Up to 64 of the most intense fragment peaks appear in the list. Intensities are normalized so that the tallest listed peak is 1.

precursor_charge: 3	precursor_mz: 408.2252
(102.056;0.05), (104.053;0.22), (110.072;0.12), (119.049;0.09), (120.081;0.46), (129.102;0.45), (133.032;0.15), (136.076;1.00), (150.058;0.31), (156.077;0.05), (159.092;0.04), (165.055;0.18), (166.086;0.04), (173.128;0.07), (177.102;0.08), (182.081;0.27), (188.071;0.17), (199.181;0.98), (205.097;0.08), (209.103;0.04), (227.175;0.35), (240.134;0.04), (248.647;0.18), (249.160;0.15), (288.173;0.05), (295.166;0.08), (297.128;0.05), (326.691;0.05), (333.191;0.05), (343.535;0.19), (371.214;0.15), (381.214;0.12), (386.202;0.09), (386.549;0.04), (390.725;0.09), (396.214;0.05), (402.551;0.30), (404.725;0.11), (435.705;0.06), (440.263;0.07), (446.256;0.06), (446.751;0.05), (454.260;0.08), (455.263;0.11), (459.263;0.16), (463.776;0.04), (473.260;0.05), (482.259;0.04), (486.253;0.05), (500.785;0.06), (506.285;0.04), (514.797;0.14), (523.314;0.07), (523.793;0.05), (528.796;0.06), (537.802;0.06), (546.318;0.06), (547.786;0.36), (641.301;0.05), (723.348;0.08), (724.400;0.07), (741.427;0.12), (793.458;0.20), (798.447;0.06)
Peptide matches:
* KLRDVEKGFM, 65%
* KIRDVEKGFM, 20%
Neutral mass: 1221.654 Da
Ions assigned for the first candidate:
(102.056;0.05) (immonium E), (104.053;0.22) (immonium M), (110.072;0.12) (?), (119.049;0.09) (?), (120.081;0.46) (immonium F), (129.102;0.45) (?), (133.032;0.15) (?), (136.076;1.00) (?), (150.058;0.31) (y1), (156.077;0.05) (?), (159.092;0.04) (?), (165.055;0.18) (?), (166.086;0.04) (?), (173.128;0.07) (?), (177.102;0.08) (?), (182.081;0.27) (?), (188.071;0.17) (?), (199.181;0.98) (?), (205.097;0.08) (?), (209.103;0.04) (?), (227.175;0.35) (?), (240.134;0.04) (?), (248.647;0.18) (b4-NH3(2+)), (249.160;0.15) (?), (288.173;0.05) (?), (295.166;0.08) (?), (297.128;0.05) (y2), (326.691;0.05) (?), (333.191;0.05) (int KGF), (343.535;0.19) (?), (371.214;0.15) (b6(2+)), (381.214;0.12) (?), (386.202;0.09) (?), (386.549;0.04) (?), (390.725;0.09) (?), (396.214;0.05) (?), (402.551;0.30) (precursor-NH3(3+)), (404.725;0.11) (?), (435.705;0.06) (?), (440.263;0.07) (?), (446.256;0.06) (?), (446.751;0.05) (?), (454.260;0.08) (?), (455.263;0.11) (b8-NH3(2+)), (459.263;0.16) (?), (463.776;0.04) (b8(2+)), (473.260;0.05) (?), (482.259;0.04) (?), (486.253;0.05) (?), (500.785;0.06) (?), (506.285;0.04) (?), (514.797;0.14) (?), (523.314;0.07) (?), (523.793;0.05) (?), (528.796;0.06) (b9-NH3(2+)), (537.802;0.06) (?), (546.318;0.06) (?), (547.786;0.36) (y9(2+)), (641.301;0.05) (?), (723.348;0.08) (?), (724.400;0.07) (b6-NH3), (741.427;0.12) (b6), (793.458;0.20) (?), (798.447;0.06) (?)

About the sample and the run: The sample derives from Homo sapiens. The sample: material: prefrontal cortex, sarkosyl-insoluble filament extract; clinical group: FTLD-TDP type C; extract: sarkosyl-insoluble, chymotrypsin digest; fraction: 4. Digestion protease: chymotrypsin. Spectra were acquired by HCD fragmentation; the instrument was Q Exactive Plus.